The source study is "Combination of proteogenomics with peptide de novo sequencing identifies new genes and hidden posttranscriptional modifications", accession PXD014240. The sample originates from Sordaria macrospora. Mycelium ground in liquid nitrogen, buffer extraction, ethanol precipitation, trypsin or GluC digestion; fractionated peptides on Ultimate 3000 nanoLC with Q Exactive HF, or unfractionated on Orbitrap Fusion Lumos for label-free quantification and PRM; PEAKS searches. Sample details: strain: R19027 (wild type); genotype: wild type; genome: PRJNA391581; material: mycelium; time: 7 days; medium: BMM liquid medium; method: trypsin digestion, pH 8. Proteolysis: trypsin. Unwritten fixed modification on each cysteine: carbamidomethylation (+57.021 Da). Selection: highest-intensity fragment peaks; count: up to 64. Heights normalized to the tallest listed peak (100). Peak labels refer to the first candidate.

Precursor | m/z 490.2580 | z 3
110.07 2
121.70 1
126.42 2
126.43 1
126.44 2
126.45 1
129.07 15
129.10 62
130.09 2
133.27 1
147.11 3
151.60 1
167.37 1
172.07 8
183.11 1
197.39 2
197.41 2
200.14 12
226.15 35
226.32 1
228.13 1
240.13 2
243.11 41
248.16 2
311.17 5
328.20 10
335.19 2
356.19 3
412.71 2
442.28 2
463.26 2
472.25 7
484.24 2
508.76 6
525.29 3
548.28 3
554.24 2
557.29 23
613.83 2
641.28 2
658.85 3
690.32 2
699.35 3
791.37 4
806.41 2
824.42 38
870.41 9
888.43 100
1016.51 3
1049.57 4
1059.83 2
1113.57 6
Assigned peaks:
y1 +K 147.11
y2 +T 248.16
y3 +S 335.19
y4 +H 472.25
y6 +AM[+15.9949] 690.32
y7 +T 791.37
y8 +P 888.43
y9 +K 1016.51
y9(2+) 508.76
y10 +P 1113.57
y10(2+) 557.29
y11(2+) +I 613.83
y13(2+) +GN 699.35
b2 +AG 129.07
b3 +N 243.11
b4 +I 356.19
y1-H2O 129.10
y1-NH3 130.09
y8-CH4SO 824.42
y8-H2O 870.41
y10-CH4SO 1049.57
y10-CH4SO(2+) 525.29
y10-H2O(2+) 548.28
a4 328.20
GN internal 172.07
NI-CO internal 200.14
PK internal 226.15
NI internal 228.13
PTAM[+15.9949]H internal 554.24
Imm-H 110.07
Candidate: AGNIPKPTAM[+15.9949]HSTK, 0.99
Modified residues: oxidation on M10
Monoisotopic mass: 1467.7504 Da
Precursor mass error: +1.2 ppm
Matched intensity: 91%
Organism: Sordaria macrospora
Precursor neutral mass: 1467.752 Da
Order taken from the database: A9-M10